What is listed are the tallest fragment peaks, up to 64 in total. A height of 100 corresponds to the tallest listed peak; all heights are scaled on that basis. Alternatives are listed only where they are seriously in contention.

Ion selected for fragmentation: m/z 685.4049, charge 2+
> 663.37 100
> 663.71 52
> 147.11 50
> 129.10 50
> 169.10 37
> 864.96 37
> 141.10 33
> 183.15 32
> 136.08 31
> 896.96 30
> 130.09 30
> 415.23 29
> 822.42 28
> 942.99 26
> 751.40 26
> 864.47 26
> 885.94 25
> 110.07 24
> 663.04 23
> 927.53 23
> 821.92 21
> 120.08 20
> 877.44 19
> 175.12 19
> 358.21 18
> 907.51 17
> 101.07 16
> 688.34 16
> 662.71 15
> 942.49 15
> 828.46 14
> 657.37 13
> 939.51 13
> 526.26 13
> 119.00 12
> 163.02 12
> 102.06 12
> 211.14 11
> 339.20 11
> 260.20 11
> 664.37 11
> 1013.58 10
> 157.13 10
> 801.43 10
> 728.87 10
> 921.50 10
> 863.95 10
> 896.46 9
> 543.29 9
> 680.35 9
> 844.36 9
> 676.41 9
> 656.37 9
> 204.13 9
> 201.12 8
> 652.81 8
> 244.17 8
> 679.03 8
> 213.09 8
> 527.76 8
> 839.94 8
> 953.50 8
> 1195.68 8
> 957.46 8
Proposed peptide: VTRLVLPGMVER (prob. 90%)
PTMs: none | Elemental formula: C60H108N18O16S | Error: +3.0 ppm | Backbone bonds with an ion: 5 of 11 | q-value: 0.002 | Taxon: Mus musculus | Neutral mass: 1368.795 Da | Stretches of unproven order: V1-T2, L4-V5, P7-E11
Marked peaks: 102.06 Imm-E, 175.12 y1, 201.12 b2, 688.34 y6, 801.43 y7, 1013.58 y9, 1195.68 b11

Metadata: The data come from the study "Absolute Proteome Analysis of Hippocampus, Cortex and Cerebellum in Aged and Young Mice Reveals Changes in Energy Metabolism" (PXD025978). This sample is of Mus musculus origin. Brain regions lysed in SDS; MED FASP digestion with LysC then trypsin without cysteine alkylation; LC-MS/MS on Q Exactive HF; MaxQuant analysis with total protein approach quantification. Sample details: strain: C57BL/10J; extract: SDS lysate, MED FASP LysC and trypsin digest. The proteins underwent trypsin digestion. Setup: Q Exactive HF, HCD.